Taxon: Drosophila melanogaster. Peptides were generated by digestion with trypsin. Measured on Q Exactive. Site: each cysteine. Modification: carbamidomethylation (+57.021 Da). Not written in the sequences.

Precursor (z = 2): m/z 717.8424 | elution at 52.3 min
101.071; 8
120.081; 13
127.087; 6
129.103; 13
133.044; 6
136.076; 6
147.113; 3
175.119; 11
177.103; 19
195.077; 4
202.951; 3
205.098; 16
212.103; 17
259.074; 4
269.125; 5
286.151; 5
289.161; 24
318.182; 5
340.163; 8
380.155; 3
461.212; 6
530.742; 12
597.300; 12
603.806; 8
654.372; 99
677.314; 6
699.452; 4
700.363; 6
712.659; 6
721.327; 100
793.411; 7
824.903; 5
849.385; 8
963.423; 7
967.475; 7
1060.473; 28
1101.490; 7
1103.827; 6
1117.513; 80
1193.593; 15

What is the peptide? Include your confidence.
1. GFIGPNQPYGDNR, secure, 99%

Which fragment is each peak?
101.071 → imm(Q)
120.081 → imm(F)
136.076 → imm(Y)
175.119 → y1
177.103 → a2
205.098 → b2
212.103 → internal PN
269.125 → internal GPN
289.161 → y2
318.182 → b3
340.163 → internal PNQ
461.212 → y4
530.742 → y9²⁺
721.327 → y6
793.411 → b8-H2O
849.385 → y7
963.423 → y8
1060.473 → y9
1117.513 → y10

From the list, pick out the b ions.
b2 and b3.